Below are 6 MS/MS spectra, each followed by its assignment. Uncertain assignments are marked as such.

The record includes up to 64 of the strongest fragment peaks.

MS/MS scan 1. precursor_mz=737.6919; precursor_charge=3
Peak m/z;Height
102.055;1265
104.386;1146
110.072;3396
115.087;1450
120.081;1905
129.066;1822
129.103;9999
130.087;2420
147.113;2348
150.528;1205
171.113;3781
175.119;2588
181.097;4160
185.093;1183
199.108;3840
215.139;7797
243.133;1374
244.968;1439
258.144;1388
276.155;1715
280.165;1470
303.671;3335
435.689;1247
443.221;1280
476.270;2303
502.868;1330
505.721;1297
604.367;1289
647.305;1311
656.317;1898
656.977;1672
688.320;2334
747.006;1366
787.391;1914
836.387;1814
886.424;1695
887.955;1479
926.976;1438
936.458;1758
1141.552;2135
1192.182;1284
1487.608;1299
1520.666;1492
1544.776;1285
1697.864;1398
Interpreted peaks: none
Best match: no reliable match

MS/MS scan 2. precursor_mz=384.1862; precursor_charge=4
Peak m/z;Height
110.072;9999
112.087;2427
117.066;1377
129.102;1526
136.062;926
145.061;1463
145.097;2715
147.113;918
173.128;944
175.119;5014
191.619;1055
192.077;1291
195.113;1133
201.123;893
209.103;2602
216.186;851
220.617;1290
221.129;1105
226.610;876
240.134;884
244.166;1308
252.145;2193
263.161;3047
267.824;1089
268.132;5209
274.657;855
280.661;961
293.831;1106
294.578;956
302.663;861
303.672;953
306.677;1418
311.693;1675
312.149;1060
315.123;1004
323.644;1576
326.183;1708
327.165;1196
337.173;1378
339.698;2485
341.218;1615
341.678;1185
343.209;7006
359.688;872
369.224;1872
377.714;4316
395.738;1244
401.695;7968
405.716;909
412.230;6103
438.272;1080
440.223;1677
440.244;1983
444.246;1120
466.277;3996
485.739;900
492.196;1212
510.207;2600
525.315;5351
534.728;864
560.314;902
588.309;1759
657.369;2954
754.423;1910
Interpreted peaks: none
Best match: unknown

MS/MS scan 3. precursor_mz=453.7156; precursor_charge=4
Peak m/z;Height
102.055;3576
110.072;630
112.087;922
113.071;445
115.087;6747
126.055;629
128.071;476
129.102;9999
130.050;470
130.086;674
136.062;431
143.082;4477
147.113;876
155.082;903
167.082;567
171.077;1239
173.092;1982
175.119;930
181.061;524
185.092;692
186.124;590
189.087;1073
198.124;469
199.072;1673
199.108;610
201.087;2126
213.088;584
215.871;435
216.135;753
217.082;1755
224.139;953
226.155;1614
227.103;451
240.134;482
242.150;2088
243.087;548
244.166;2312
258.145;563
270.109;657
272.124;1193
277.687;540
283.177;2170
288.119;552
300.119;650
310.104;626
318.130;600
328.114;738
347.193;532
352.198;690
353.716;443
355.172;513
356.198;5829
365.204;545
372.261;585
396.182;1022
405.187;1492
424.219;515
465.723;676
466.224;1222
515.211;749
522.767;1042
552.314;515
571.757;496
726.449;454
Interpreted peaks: none
Best match: not identified

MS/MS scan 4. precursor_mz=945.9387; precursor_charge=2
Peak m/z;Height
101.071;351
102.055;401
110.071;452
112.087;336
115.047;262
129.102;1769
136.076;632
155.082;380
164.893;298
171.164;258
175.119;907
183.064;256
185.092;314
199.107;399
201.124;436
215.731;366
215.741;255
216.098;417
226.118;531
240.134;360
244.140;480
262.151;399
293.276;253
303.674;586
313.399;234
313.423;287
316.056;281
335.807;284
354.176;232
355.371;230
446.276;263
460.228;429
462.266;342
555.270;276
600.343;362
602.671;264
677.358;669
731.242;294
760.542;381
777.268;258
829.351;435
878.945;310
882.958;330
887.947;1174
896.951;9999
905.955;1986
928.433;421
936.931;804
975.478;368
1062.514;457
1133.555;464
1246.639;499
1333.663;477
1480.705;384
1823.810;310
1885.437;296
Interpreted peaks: 175.119 y1 +R, 600.343 y5, 975.478 y9, 1062.514 y10 +S, 1133.555 y11 +A, 1246.639 y12 +L, 1333.663 y13 +S, 244.140 b2 +SR, 829.351 b7, 460.228 b4-H3PO4, 896.951 parent-H3PO4++, 936.931 parent-H2O++, 185.092 internal SP, 201.124 internal SL, 216.098 internal SQ, 101.071 immonium Q, 112.087 immonium R-NH3
Best match: SRS(ph)FSLASSSNSPISQR 55%; S(ph)RSFSLASSSNSPISQR 40%

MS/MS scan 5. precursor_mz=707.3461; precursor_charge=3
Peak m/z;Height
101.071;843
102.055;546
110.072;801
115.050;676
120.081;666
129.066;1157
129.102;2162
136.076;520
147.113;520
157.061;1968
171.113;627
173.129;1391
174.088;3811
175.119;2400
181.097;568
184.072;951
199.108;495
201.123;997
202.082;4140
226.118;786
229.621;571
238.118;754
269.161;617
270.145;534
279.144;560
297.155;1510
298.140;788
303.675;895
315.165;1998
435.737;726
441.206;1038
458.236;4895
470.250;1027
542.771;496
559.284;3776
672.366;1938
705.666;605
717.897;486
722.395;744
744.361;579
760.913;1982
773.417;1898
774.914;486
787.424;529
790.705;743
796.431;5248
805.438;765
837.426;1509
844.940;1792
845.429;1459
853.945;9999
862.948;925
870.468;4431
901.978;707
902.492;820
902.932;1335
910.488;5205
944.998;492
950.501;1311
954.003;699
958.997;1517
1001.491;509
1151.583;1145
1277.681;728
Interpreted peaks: none
Best match: no confident match

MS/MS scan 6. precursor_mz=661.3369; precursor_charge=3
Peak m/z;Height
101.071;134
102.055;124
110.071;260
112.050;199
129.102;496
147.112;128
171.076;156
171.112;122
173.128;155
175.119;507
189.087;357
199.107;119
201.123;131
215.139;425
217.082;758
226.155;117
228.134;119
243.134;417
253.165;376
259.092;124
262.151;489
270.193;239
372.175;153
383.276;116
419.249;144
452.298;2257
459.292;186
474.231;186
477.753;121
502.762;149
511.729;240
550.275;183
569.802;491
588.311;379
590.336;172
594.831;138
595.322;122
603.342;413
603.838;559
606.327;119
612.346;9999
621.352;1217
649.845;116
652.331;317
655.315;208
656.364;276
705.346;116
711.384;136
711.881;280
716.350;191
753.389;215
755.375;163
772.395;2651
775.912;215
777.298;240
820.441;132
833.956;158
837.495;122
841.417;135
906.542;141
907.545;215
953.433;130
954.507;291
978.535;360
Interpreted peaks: none
Best match: no confident match

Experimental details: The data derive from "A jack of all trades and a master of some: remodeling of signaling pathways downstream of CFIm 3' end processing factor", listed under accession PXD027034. The sample under study is from Homo sapiens. The study examines the signalling pathways downstream of the mammalian 3' end processing factor CFIm. Human cell lines with siRNA knockdown or stable overexpression of CFIm25 (NUDT21) or CFIm68 (CPSF6) were profiled by multi-omics, including TMT-labelled proteome and phosphoproteome analysis. These runs are phosphopeptide-enriched TMT pools that each combine several conditions. The instrument was Q Exactive HF.